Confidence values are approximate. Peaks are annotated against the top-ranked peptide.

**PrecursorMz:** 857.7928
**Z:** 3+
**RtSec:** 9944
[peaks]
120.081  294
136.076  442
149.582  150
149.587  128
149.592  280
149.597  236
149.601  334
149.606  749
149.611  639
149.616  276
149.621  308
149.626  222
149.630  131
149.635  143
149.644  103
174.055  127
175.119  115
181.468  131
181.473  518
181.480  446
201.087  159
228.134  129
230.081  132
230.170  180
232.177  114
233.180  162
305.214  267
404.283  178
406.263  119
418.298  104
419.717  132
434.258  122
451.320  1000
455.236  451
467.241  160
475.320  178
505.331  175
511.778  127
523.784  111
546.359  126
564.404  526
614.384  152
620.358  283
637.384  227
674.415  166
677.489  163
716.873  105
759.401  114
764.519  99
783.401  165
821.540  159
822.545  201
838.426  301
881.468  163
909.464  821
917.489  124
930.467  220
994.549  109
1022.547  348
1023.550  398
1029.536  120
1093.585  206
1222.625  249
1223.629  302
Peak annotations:
  451.320 y1 +K[+304.2071]
  564.404 y2 +L
  677.489 y3 +L
  764.519 y4 +S
  821.540 y5 +G
  406.263 b1 +[+304.2071]-T
  505.331 b2 +V
  620.358 b3 +D
  838.426 b4 +W[+31.9898]
  909.464 b5 +A
  1022.547 b6 +L
  1093.585 b7 +A
  1222.625 b8 +E
  881.468 a5
  994.549 a6
  120.081 immonium F
  136.076 immonium Y
  305.214 tag ion
  1023.550 b6 iso1
  1223.629 b8 iso1
Ranking:
1) [+304.2071]-TVDW[+31.9898]ALAEYM[+15.9949]AFGSLLK[+304.2071] (90%)
Elemental formula: C106[13C]14H185N21[15N]4O34S
Mass error: -0.8 ppm
Matched intensity: 41%
Backbone bonds with an ion: 13 of 16
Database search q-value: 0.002
Precursor neutral mass: 2570.357 Da
Residues whose order the peaks leave open: Y9-F12

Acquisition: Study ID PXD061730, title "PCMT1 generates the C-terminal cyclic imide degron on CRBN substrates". The study covers Homo sapiens and Mus musculus. Sample conditions: run type: fraction series; material: hippocampus; tmt channels: wild type and Crbn knockout mice (4 each); fraction: 10. Digest: trypsin. MS instrument: Orbitrap Eclipse | fragmentation: HCD.